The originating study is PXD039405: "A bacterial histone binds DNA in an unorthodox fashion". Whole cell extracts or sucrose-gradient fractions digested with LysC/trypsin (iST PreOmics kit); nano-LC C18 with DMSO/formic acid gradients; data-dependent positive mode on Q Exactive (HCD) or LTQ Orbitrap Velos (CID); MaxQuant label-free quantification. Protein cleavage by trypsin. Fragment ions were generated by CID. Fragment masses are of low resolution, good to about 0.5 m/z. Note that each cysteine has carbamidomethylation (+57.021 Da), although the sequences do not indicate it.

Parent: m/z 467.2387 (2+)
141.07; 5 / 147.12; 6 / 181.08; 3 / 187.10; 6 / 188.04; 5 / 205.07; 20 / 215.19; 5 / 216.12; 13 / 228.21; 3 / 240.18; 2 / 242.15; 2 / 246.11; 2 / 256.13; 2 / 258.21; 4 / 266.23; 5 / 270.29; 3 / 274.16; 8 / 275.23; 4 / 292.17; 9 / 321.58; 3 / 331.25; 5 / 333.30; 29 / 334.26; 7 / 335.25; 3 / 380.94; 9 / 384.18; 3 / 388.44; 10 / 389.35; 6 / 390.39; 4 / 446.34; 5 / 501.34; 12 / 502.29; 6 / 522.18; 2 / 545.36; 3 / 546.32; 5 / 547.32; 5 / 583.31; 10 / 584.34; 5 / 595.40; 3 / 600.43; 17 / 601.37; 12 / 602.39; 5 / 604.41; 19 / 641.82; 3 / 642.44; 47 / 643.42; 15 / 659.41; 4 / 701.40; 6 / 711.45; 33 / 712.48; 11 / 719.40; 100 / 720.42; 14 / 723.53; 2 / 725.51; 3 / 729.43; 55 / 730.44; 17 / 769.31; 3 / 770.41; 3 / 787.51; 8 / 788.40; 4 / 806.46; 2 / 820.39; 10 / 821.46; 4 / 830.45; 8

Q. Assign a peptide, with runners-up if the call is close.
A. GM(ox)SPVIGEK (99%)

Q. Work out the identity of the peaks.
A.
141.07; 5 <?> / 147.12; 6 <y1> / 181.08; 3 <?> / 187.10; 6 <b2-H2O> / 188.04; 5 <?> / 205.07; 20 <b2> / 215.19; 5 <?> / 216.12; 13 <?> / 228.21; 3 <?> / 240.18; 2 <?> / 242.15; 2 <?> / 246.11; 2 <?> / 256.13; 2 <?> / 258.21; 4 <y2-H2O> / 266.23; 5 <?> / 270.29; 3 <?> / 274.16; 8 <b3-H2O> / 275.23; 4 <?> / 292.17; 9 <b3> / 321.58; 3 <?> / 331.25; 5 <?> / 333.30; 29 <y3> / 334.26; 7 <?> / 335.25; 3 <?> / 380.94; 9 <?> / 384.18; 3 <?> / 388.44; 10 <?> / 389.35; 6 <?> / 390.39; 4 <?> / 446.34; 5 <y4> / 501.34; 12 <?> / 502.29; 6 <?> / 522.18; 2 <?> / 545.36; 3 <y5> / 546.32; 5 <?> / 547.32; 5 <?> / 583.31; 10 <b6-H2O> / 584.34; 5 <b6-H2O isotope> / 595.40; 3 <?> / 600.43; 17 <?> / 601.37; 12 <?> / 602.39; 5 <?> / 604.41; 19 <?> / 641.82; 3 <?> / 642.44; 47 <y6> / 643.42; 15 <y6 isotope> / 659.41; 4 <?> / 701.40; 6 <?> / 711.45; 33 <?> / 712.48; 11 <?> / 719.40; 100 <?> / 720.42; 14 <?> / 723.53; 2 <?> / 725.51; 3 <?> / 729.43; 55 <y7> / 730.44; 17 <y7 isotope> / 769.31; 3 <?> / 770.41; 3 <?> / 787.51; 8 <b8> / 788.40; 4 <b8 isotope> / 806.46; 2 <?> / 820.39; 10 <?> / 821.46; 4 <?> / 830.45; 8 <?>